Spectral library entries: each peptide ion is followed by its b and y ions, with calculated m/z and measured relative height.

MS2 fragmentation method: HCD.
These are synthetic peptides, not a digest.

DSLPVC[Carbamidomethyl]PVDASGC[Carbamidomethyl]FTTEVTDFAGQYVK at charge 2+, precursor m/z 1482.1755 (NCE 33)
147.1128 27 y1
203.0663 8 b2
246.1812 24 y2
316.1503 24 b3
409.2445 50 y3
413.2031 47 b4
512.2715 17 b5
537.3031 12 y4
594.3246 100 y5
665.3617 63 y6
672.3021 14 b6
812.4301 94 y7
883.4087 11 y15^2+
927.4570 41 y8
1028.5048 90 y9
1127.5731 48 y10
1256.6157 28 y11
1357.6635 34 y12
1458.7111 27 y13
1605.7795 13 y14
1822.8317 17 y16
1909.8636 10 y17
1980.9008 8 y18

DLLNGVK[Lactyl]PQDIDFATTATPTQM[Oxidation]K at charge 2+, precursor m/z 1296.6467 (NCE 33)
147.1128 37 y1
229.1183 27 b2
294.1482 32 y2
342.2024 23 b3
513.2667 45 b5
523.2545 24 y4
612.3351 25 b6
620.3073 100 y5
721.3549 41 y6
812.4512 21 b7
994.4874 19 y9
1212.5929 16 y11
1780.8422 42 y16

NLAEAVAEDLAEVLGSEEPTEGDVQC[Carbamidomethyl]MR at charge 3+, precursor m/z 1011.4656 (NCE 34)
175.1190 18 y1
228.1343 26 b2
299.1714 14 b3
306.1594 5 y2
428.2140 13 b4
466.1901 17 y3
499.2511 16 b5
594.2487 18 y4
596.7579 17 y10^2+
598.3195 17 b6
669.3566 6 b7
693.3171 31 y5
798.3992 6 b8
808.3440 5 y6
865.3655 33 y7
913.4261 15 b9
994.4081 14 y8
1026.5103 11 b10
1095.4558 14 y9
1097.5474 8 b11
1192.5085 100 y10
1226.5900 11 b12
1321.5511 21 y11
1450.5938 6 y12
1537.6257 8 y13
1594.6472 25 y14
1707.7312 6 y15

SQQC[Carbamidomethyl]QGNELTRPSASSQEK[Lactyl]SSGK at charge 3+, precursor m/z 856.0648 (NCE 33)
147.1128 17 y1
204.1343 20 y2
216.0979 87 b2
291.1663 16 y3
344.1565 14 b3
378.1983 37 y4
578.3144 21 y5
710.8550 16 y13^2+
761.3788 39 y14^2+
817.9208 26 y15^2+
882.4421 29 y16^2+
922.4476 14 y8
939.4636 34 y17^2+
967.9743 100 y18^2+
1009.4796 12 y9
1032.0037 38 y19^2+
1167.5488 56 y11
1264.6016 32 y12
1521.7504 12 y14

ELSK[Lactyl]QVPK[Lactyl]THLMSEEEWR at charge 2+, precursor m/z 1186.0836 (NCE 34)
175.1190 34 y1
243.1339 21 b2
361.1983 49 y2
658.3406 16 b5
807.8827 34 y12^2+
835.3581 31 y6
966.3986 34 y7
1079.4827 20 y8
1216.5415 18 y9
1317.5892 18 y10
1614.7581 100 y12

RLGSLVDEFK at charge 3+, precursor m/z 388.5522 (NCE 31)
147.1128 24 y1
264.1686 1 b5^2+
269.6290 1 y4^2+
270.1924 2 b2
294.1812 42 y2
313.7029 1 b6^2+
319.1632 3 y5^2+
327.2139 8 b3
371.2163 31 b7^2+
414.2459 65 b4
423.2238 10 y3
447.7320 1 y8^2+
527.3300 100 b5
538.2507 100 y4
626.3984 4 b6
637.3192 39 y5
741.4254 1 b7
750.4033 1 y6
870.4680 1 b8

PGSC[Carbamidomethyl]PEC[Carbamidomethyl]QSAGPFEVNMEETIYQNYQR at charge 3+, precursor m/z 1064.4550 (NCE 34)
155.0815 14 b2
175.1190 44 y1
242.1135 8 b3
303.1775 14 y2
402.1442 29 b4
466.2408 10 y3
580.2838 25 y4
628.2396 14 b6
708.3423 31 y5
871.4057 100 y6
916.3287 16 b8
984.4897 29 y7
1003.3608 12 b9
1074.3979 28 b10
1085.5375 48 y8
1131.4193 23 b11
1214.5801 36 y9
1343.6227 23 y10
1474.6631 20 y11
1504.5831 12 b14
1588.7061 23 y12
1603.6516 10 b15

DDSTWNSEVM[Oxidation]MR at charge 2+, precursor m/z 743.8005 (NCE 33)
175.1190 40 y1
231.0612 58 b2
306.1594 14 y2
318.0932 17 b3
453.1948 27 y3
552.2632 24 y4
681.3058 23 y5
768.3379 62 y6
882.3808 100 y7
1068.4601 48 y8

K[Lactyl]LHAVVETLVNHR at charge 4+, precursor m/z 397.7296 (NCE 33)
156.5926 3 y2^2+
175.1190 57 y1
213.6140 4 y3^2+
226.1368 6 b3^2+
261.6554 4 b4^2+
263.1483 7 y4^2+
290.1594 4 y7^3+
311.1896 2 b5^2+
312.1779 28 y2
314.2074 6 b2
319.6903 8 y5^2+
370.2141 6 y6^2+
425.2451 5 b7^2+
426.2208 100 y3
434.7354 4 y7^2+
451.2664 62 b3
522.3035 49 b4
525.2892 85 y4
621.3719 56 b5
638.3733 28 y5
720.4403 27 b6
739.4210 22 y6
849.4828 26 b7
868.4636 14 y7
950.5306 7 b8
967.5320 3 y8

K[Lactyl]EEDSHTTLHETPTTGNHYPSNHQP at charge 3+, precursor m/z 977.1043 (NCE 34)
116.0706 14 y1
244.1292 33 y2
330.1660 66 b2
459.2086 31 b3
574.2355 39 b4
625.7860 42 b10^2+
626.2787 55 y11^2+
676.8026 26 y12^2+
679.3158 89 y6
690.3073 75 b11^2+
740.8312 28 b12^2+
798.3264 30 b6
840.3741 23 y15^2+
899.3741 44 b7
1000.4218 35 b8
1044.4669 25 b18^2+
1113.5059 100 b9
1250.5648 39 b10
1251.5502 28 y11
1352.5978 24 y12
1379.6074 57 b11
1449.6505 21 y13
1480.6550 52 b12

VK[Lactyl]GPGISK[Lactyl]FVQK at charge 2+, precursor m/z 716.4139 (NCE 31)
147.1128 38 y1
275.1714 15 y2
300.1918 72 b2
356.2054 8 b7^2+
357.2133 47 b3
404.7318 4 y6^2+
521.3082 13 y4
538.3110 30 y9^2+
566.8217 16 y10^2+
624.3715 10 b6
643.3611 1 b11^2+
666.8797 9 y11^2+
711.4036 2 b7
721.4243 10 y5
808.4564 33 y6
911.5197 2 b8
921.5404 8 y7
978.5618 18 y8
1058.5880 3 b9
1075.6146 32 y9
1132.6361 100 y10
1332.7522 3 y11